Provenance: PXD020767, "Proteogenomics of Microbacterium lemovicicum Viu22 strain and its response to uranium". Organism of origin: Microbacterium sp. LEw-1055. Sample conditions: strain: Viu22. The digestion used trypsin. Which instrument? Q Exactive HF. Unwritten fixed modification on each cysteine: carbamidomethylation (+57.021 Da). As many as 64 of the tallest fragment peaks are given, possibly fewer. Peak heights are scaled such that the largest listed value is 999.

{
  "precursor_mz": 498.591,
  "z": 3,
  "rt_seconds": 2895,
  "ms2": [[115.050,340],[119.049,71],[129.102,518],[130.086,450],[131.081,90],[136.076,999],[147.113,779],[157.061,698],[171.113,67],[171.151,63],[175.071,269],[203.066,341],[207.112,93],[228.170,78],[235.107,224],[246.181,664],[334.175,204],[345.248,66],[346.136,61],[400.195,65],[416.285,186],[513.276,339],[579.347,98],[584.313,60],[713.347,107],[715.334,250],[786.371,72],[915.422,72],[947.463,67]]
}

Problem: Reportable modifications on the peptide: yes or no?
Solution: None to report.

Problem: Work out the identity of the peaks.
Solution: 147.113: y1; 246.181: y2; 345.248: y3; 416.285: y4; 579.347: y5; 203.066: b2; 715.334: b6; 786.371: b7; 129.102: y1-H2O; 130.086: y1-NH3; 228.170: y2-H2O; 175.071: a2; 171.113: int(AV); 207.112: int(YA-CO); 235.107: int(YA); 334.175: int(YAV); 400.195: int(RQD); 513.276: int(DIRQ); 136.076: Imm-Y

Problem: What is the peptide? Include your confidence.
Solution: SDIRQDAEYAVVK
Estimated confidence: almost certain, 99%

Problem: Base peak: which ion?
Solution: The annotation at m/z 136.076 is Imm-Y, which stands for the immonium ion of tyrosine.